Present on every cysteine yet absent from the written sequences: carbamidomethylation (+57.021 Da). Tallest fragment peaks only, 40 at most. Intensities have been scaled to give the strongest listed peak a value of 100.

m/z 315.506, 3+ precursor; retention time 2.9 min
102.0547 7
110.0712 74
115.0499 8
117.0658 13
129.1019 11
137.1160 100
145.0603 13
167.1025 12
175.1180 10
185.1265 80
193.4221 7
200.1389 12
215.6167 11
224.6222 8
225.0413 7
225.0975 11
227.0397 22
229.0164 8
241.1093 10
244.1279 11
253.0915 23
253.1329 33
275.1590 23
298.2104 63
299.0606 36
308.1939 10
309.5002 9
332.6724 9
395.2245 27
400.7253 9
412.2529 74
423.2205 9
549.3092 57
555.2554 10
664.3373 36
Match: GSK(+8)DHNIR(+10) 99%
Modified residues: a heavy SILAC label on K3 and a heavy SILAC label on R8
Monoisotopic mass: 943.4954 Da
Bonds covered: 6 of 7
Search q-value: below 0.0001
From protein: DNA-dependent protein kinase catalytic subunit (PRKDC, P78527)
Position in protein: 4083-4090
Species: Homo sapiens
Neutral mass: 943.496 Da
Residues the ladder does not order: G1-S2
Peak assignments:
y1	185.1265
y3	412.2529
immonium H	110.0712
y2	298.2104
y4	549.3092
y5	664.3373
y3-NH3	395.2245
y4++	275.1590
internal DH	253.0915
a2	117.0658
b2	145.0603
internal DH-CO	225.0975
p-H2O+++	309.5002
y5++	332.6724
y6++	400.7253

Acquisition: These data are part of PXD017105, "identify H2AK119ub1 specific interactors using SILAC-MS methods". The biological source of the sample is Homo sapiens. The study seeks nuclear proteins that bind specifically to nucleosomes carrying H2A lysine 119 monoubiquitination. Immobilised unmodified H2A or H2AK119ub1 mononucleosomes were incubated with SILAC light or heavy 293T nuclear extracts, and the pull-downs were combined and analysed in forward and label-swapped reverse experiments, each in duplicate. Conditions of this sample: strain: HEK293T; material: nuclear extract pull-down; extract: mononucleosome pull-down, in-gel digest; bait: H2AK119ub1 mononucleosome and unmodified H2A mononucleosome mixed. Protease used: trypsin. Peptides were fragmented with HCD and the spectra were recorded on Q Exactive.